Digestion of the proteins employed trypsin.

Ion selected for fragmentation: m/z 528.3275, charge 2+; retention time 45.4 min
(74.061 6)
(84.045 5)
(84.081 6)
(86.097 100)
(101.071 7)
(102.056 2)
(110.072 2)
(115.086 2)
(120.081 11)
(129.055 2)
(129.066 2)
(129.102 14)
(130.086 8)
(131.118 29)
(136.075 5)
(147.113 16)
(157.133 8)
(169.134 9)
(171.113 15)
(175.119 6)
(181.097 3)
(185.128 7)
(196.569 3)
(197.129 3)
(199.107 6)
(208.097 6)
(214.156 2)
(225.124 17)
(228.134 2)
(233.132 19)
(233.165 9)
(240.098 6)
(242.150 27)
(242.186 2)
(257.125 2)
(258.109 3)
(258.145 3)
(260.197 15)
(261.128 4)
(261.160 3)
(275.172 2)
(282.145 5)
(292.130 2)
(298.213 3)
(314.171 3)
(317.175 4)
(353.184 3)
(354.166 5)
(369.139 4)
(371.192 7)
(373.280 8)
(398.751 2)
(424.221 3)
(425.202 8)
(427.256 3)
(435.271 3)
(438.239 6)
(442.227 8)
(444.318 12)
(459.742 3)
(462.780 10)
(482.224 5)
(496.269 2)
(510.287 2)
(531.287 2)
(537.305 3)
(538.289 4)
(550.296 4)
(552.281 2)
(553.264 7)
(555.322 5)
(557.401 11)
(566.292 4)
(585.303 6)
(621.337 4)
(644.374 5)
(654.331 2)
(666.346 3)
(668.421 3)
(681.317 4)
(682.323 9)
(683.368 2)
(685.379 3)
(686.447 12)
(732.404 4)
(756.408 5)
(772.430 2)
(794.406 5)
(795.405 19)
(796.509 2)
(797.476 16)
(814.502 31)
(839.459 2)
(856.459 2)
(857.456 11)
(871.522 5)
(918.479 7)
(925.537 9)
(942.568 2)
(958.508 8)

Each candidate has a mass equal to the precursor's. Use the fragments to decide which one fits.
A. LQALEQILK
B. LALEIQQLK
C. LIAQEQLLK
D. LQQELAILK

D; LQQELAILK.

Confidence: near certain
Assigned peaks:
immonium L/I 86.097
y7+ 814.502
b2+ 242.150
b2-NH3+ 225.124
y1+ 147.113
y7-NH3+ 797.476
y2+ 260.197
y1-H2O+ 129.102
y4+ 444.318
y6+ 686.447
y5+ 557.401
y8-H2O++ 462.780
y8-NH3+ 925.537
y3+ 373.280
internal LA-CO 157.133
y1-NH3+ 130.086
internal QELA 442.227
internal QEL 371.192
internal LA 185.128
immonium Q 101.071
immonium K-NH3 84.081
internal QE-H2O 240.098
immonium E-H2O 84.045
b4-NH3+ 482.224
internal QE 258.109
internal ELA 314.171
internal ELAI 427.256
b6-NH3+ 666.346
internal LAI 298.213
b3-NH3+ 353.184
y2-H2O+ 242.186
a2+ 214.156
y7-H2O++ 398.751
immonium E 102.056
b6+ 683.368
y8+ 942.568
internal QQ 257.125